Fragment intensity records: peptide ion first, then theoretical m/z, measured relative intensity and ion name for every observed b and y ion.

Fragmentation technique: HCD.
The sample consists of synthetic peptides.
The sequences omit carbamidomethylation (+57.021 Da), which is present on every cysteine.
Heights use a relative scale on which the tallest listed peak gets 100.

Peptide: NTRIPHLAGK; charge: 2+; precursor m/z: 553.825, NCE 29
mz:360.2010 int:100 b_6^2+
mz:275.1714 int:85 y_3
mz:452.2616 int:83 b_8^2+
mz:416.7430 int:79 b_7^2+
mz:719.3947 int:72 b_6
mz:832.4788 int:67 b_7
mz:204.1343 int:54 y_2
mz:480.7723 int:50 b_9^2+
mz:903.5159 int:46 b_8
mz:388.2554 int:44 y_4
mz:485.2831 int:40 b_4
mz:622.3671 int:36 y_6
mz:147.1128 int:25 y_1
mz:372.1990 int:21 b_3
mz:525.3143 int:12 y_5
mz:960.5374 int:12 b_9
mz:216.0979 int:6 b_2
mz:735.4512 int:6 y_7
mz:582.3358 int:5 b_5

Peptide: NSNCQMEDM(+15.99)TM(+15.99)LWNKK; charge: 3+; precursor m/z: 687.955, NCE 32
mz:729.8250 int:100 y_11^2+
mz:202.0822 int:92 b_2
mz:873.8695 int:55 y_13^2+
mz:575.3300 int:53 y_4
mz:389.2507 int:52 y_3
mz:930.8910 int:45 y_14^2+
mz:664.3047 int:42 y_10^2+
mz:599.7834 int:39 y_9^2+
mz:147.1128 int:36 y_1
mz:936.4971 int:25 y_7
mz:275.2078 int:24 y_2
mz:793.8542 int:24 y_12^2+
mz:835.4495 int:22 y_6
mz:316.1252 int:21 b_3
mz:476.1558 int:10 b_4
mz:1083.5326 int:9 y_8
mz:1198.5594 int:9 y_9
mz:974.4070 int:8 y_15^2+
mz:418.2284 int:7 y_6^2+
mz:542.2699 int:7 y_8^2+
mz:1458.6426 int:7 y_11
mz:344.7107 int:5 y_5^2+

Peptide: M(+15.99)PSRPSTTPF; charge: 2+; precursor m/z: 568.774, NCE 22
mz:263.1390 int:100 y_2
mz:874.4088 int:85 b_8
mz:437.7080 int:9 b_8^2+
mz:486.2344 int:8 b_9^2+
mz:364.1867 int:6 y_3
mz:773.3610 int:6 b_7
mz:488.2286 int:5 b_4
mz:649.3192 int:4 y_6
mz:892.4523 int:4 y_8
mz:989.5051 int:4 y_9
mz:166.0863 int:3 y_1
mz:245.0954 int:3 b_2
mz:495.2562 int:1 y_9^2+
mz:672.3134 int:1 b_6
mz:805.4203 int:1 y_7
mz:971.4615 int:1 b_9

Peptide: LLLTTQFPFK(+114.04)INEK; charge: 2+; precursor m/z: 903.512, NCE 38
mz:989.5414 int:100 y_7
mz:227.1754 int:87 b_2
mz:1136.6099 int:32 y_8
mz:503.2824 int:30 y_4
mz:745.4203 int:24 y_5
mz:390.1983 int:23 y_3
mz:340.2595 int:10 b_3
mz:892.4887 int:10 y_6
mz:495.2744 int:8 y_7^2+
mz:147.1128 int:7 y_1
mz:441.3072 int:6 b_4
mz:1365.7162 int:6 y_10
mz:1466.7638 int:6 y_11
mz:276.1554 int:5 y_2
mz:1264.6685 int:3 y_9
mz:1579.8479 int:2 y_12

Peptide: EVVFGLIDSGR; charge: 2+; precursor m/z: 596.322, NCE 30
mz:717.3890 int:100 y_7
mz:864.4574 int:87 y_8
mz:229.1183 int:64 b_2
mz:963.5258 int:48 y_9
mz:547.2834 int:43 y_5
mz:434.1994 int:28 y_4
mz:660.3675 int:22 y_6
mz:319.1725 int:20 y_3
mz:328.1867 int:20 b_3
mz:432.7323 int:4 y_8^2+
mz:532.2766 int:4 b_5
mz:1062.5942 int:4 y_10

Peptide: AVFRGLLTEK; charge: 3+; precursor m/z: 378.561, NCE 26
mz:482.2847 int:100 y_8^2+
mz:531.8190 int:25 y_9^2+
mz:147.1128 int:10 y_1
mz:377.2031 int:7 y_3
mz:171.1128 int:6 b_2
mz:490.2871 int:4 y_4
mz:644.3879 int:4 b_6
mz:276.1554 int:3 y_2
mz:474.2823 int:3 b_4
mz:660.3926 int:3 y_6
mz:408.7505 int:2 y_7^2+